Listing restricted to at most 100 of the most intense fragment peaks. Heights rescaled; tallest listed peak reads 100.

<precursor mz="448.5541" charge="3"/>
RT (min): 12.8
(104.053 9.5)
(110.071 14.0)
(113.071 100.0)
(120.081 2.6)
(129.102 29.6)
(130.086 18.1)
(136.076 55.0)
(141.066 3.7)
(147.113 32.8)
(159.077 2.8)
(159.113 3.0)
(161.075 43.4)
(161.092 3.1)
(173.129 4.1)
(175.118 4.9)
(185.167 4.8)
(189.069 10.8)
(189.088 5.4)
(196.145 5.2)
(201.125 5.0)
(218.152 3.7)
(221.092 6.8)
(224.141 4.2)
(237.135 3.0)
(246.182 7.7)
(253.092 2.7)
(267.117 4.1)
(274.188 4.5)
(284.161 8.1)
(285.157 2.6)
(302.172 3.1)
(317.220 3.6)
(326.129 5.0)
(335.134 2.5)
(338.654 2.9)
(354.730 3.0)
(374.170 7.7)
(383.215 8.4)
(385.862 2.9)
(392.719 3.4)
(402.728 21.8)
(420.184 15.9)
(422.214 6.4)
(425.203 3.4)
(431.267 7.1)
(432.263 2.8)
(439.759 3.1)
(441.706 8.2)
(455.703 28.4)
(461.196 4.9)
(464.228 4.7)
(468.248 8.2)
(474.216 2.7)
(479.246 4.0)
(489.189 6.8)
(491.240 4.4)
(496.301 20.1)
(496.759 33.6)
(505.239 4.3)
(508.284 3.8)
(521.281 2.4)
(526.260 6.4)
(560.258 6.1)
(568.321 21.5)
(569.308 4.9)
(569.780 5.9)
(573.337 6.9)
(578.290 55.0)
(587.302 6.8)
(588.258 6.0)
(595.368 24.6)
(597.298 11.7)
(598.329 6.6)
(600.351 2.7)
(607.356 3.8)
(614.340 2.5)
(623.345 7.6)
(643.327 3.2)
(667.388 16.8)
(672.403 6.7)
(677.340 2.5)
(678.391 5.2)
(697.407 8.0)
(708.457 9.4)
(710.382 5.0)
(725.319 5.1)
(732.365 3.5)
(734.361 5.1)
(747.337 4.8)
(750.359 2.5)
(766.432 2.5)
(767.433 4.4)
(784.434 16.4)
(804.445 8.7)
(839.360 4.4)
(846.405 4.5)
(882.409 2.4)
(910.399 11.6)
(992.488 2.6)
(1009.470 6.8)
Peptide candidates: {"GMYGMHVHNAVK": "90%"}
Modifications: none | Chemical formula: C58H90N18O15S2 | Calculated mass: 1342.6274 Da | Taxon: Cellulophaga lytica | Observed mass: 1342.640 Da | Order not fixed by the main ion series: G1-M2, H8-N9
Ions assigned:
ion	m/z
immonium M	104.05
immonium H	110.07
y1-H2O	129.10
y1-NH3	130.09
immonium Y	136.08
y1	147.11
y3²⁺	159.11
a2	161.08
b2	189.07
y2	246.18
internal NAV	285.16
y3	317.22
internal GMH	326.13
y10³⁺	385.86
y7²⁺	402.73
internal VHNA	422.21
y8²⁺	468.25
internal YGMH	489.19
y9²⁺	496.76
y5	568.32
y10-NH3²⁺	569.78
y10²⁺	578.29
y6	667.39
y7	804.45
Likely co-fragmented peptide: TSIVIAHR (2+), giving y1 175.12, b2 189.09, b3 302.17, y3 383.22, y4 496.30, y5 595.37, y6 708.46

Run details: Organisms in this study: Cellulophaga lytica and Pseudosulfitobacter pseudonitzschiae. The sample: material: cells from agar colonies; medium: RMAR agar (1.2% agar). Proteins were cut into peptides with trypsin. Mass spectrometer: Orbitrap Exploris 480. Fragmentation method: HCD.